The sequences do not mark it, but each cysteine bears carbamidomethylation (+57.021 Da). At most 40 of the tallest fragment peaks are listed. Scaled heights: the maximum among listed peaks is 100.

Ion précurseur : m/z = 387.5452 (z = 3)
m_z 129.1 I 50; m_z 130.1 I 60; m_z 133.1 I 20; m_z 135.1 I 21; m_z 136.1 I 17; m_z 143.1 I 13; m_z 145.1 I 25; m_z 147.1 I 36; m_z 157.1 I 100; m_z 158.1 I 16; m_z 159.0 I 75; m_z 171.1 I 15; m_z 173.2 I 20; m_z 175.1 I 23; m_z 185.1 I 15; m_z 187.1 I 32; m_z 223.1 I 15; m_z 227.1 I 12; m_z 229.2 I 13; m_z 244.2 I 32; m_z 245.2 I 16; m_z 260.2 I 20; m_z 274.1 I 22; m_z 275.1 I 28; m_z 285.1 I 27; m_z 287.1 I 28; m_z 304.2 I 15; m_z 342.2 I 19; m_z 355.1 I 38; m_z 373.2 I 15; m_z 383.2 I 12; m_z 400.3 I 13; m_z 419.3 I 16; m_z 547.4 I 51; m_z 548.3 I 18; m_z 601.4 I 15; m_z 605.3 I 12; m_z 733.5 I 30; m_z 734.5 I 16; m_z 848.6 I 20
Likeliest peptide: AIGADWFRPK
Reliability: almost certain, 99%
Monoisotopic mass: 1159.6138 Da | Precursor mass error: -0.0 ppm | Cleavages seen: 7 of 9 | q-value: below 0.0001 | Residues the ladder does not order: A1-I2, G3-A4
Identified fragments: 147.1 y1, 244.2 y2, 400.3 y3, 547.4 y4, 733.5 y5, 848.6 y6, 185.1 b2, 129.1 y1-H2O, 130.1 y1-NH3, 227.1 y2-NH3, 157.1 a2, 159.0 immonium W, 548.3 y4 iso1, 734.5 y5 iso1

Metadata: The material is from Mycolicibacterium smegmatis. The digest was prepared with trypsin. Instrument of acquisition: Orbitrap Fusion. MS2 resolution: low (0.5 m/z tolerance).